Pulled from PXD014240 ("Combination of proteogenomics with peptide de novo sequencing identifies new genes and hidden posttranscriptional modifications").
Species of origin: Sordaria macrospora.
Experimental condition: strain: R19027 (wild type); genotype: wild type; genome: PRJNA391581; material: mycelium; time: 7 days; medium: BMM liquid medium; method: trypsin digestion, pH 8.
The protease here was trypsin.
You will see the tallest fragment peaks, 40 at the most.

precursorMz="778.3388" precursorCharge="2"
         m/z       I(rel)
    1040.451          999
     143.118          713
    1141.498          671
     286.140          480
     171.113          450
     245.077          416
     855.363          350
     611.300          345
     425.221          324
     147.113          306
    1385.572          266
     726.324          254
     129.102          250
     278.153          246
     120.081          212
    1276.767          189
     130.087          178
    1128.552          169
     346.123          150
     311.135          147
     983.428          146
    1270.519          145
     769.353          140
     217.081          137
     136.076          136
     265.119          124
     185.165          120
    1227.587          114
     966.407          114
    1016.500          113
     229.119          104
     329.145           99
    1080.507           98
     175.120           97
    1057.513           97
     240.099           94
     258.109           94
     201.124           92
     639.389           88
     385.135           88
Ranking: {"GLDETGQEDWFMK": "firm, 99%"}
Chemical formula: C68H98N16O24S
Error: -1.9 ppm
Explained intensity: 79%
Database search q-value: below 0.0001
Protein: SnoaL-like domain-containing protein (SMACR_03986, A0A8S8ZW65)
Position in protein: 133-145
Order taken from the database: G1-L2
Fragment ions:
* 120.081 = immonium F
* 129.102 = y(1)-H2O
* 130.087 = y(1)-NH3
* 143.118 = a(2)
* 147.113 = y(1)
* 171.113 = b(2)
* 201.124 = int LD-CO
* 217.081 = int DE-CO
* 229.119 = int LD
* 240.099 = int QE-H2O
* 245.077 = int DE
* 258.109 = int QE
* 278.153 = y(2)
* 286.140 = b(3)
* 346.123 = int DET
* 425.221 = y(3)
* 611.300 = y(4)
* 726.324 = y(5)
* 855.363 = y(6)
* 966.407 = y(7)-NH3
* 983.428 = y(7)
* 1040.451 = y(8)
* 1141.498 = y(9)
* 1385.572 = y(11)